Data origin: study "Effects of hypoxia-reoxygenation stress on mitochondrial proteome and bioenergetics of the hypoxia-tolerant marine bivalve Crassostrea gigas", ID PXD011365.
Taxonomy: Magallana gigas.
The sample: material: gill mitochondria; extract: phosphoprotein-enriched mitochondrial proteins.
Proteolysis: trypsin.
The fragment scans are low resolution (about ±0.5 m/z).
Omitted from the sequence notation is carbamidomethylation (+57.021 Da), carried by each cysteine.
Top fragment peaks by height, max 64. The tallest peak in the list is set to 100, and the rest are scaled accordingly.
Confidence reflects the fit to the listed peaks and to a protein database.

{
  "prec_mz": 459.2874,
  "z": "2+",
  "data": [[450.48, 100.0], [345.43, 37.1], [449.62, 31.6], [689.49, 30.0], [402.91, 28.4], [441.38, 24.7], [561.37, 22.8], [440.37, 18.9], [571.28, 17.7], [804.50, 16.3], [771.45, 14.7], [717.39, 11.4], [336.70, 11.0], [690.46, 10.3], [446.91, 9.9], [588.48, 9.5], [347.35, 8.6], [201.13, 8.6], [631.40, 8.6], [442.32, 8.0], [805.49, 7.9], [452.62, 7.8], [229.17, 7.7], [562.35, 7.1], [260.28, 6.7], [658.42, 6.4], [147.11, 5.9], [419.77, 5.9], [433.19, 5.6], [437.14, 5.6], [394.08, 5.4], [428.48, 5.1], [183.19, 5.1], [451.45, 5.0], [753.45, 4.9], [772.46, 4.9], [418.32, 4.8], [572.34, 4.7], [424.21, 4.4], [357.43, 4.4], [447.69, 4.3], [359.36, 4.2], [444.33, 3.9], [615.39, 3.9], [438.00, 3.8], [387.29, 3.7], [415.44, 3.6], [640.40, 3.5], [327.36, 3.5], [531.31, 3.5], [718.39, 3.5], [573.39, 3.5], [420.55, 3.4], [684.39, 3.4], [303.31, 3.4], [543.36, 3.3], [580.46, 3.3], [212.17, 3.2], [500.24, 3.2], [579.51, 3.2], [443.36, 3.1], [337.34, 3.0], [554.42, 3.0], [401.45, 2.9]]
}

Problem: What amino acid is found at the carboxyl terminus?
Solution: K (lysine).

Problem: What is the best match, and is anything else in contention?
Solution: IDKTTVLK - 98%

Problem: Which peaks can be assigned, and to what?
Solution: 147.11 [y1], 260.28 [y2], 359.36 [y3], 561.37 [y5], 689.49 [y6], 345.43 [y6²⁺], 804.50 [y7], 402.91 [y7²⁺], 229.17 [b2], 658.42 [b6], 771.45 [b7], 543.36 [y5-H2O], 440.37 [b4-H2O], 640.40 [b6-H2O], 753.45 [b7-H2O], 201.13 [a2], 531.31 [a5], 450.48 [prec-H2O²⁺], 562.35 [y5 13C], 690.46 [y6 13C], 772.46 [b7 13C], 805.49 [y7 13C]

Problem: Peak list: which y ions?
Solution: y1, y2, y3, y5, y6 and y7.